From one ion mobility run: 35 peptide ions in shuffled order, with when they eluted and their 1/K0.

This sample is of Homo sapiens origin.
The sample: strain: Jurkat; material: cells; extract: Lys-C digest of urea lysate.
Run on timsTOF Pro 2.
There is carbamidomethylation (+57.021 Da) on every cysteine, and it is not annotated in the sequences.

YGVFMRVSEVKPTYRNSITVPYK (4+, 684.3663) RT 32.0 min; 1/K0 = 0.943
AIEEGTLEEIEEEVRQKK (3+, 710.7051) RT 35.1 min; 1/K0 = 0.924
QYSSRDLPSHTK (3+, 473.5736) RT 15.8 min; 1/K0 = 0.736
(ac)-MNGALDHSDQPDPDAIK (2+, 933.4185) RT 30.0 min; 1/K0 = 1.123
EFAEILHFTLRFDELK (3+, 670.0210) RT 44.3 min; 1/K0 = 0.915
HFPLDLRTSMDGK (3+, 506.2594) RT 30.7 min; 1/K0 = 0.810
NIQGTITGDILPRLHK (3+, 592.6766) RT 34.3 min; 1/K0 = 0.842
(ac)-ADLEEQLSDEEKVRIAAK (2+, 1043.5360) RT 34.5 min; 1/K0 = 1.184
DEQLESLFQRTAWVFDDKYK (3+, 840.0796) RT 45.6 min; 1/K0 = 1.033
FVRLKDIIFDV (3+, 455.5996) RT 42.7 min; 1/K0 = 0.731
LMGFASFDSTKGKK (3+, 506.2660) RT 27.9 min; 1/K0 = 0.760
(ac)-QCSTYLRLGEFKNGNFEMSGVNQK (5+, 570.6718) RT 35.1 min; 1/K0 = 0.826
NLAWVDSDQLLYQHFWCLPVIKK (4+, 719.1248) RT 47.1 min; 1/K0 = 0.895
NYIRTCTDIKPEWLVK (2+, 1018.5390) RT 31.8 min; 1/K0 = 1.172
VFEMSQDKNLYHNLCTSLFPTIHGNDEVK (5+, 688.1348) RT 38.7 min; 1/K0 = 0.947
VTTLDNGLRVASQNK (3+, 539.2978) RT 24.7 min; 1/K0 = 0.823
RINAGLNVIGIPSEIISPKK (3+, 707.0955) RT 37.7 min; 1/K0 = 0.975
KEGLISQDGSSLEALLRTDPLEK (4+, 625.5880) RT 40.8 min; 1/K0 = 0.882
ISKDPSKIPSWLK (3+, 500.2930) RT 28.3 min; 1/K0 = 0.827
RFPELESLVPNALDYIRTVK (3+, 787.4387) RT 46.3 min; 1/K0 = 1.025
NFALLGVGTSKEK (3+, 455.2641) RT 31.1 min; 1/K0 = 0.784
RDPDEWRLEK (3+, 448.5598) RT 22.1 min; 1/K0 = 0.729
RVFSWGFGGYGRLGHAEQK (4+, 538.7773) RT 30.3 min; 1/K0 = 0.829
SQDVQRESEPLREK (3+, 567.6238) RT 16.2 min; 1/K0 = 0.801
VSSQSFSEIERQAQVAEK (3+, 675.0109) RT 29.5 min; 1/K0 = 0.852
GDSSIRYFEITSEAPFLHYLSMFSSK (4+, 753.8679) RT 50.9 min; 1/K0 = 0.950
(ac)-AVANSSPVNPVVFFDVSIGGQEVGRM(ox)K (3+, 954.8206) RT 50.1 min; 1/K0 = 1.135
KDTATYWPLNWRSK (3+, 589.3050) RT 32.8 min; 1/K0 = 0.854
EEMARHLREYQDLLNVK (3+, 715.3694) RT 31.2 min; 1/K0 = 0.925
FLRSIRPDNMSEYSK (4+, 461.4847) RT 25.4 min; 1/K0 = 0.799
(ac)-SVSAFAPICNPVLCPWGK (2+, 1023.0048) RT 50.2 min; 1/K0 = 1.202
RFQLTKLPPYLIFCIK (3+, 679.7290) RT 43.5 min; 1/K0 = 0.859
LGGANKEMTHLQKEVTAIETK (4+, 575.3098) RT 28.3 min; 1/K0 = 0.824
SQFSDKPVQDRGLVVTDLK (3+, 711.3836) RT 28.6 min; 1/K0 = 0.921
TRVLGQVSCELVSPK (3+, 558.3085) RT 28.6 min; 1/K0 = 0.822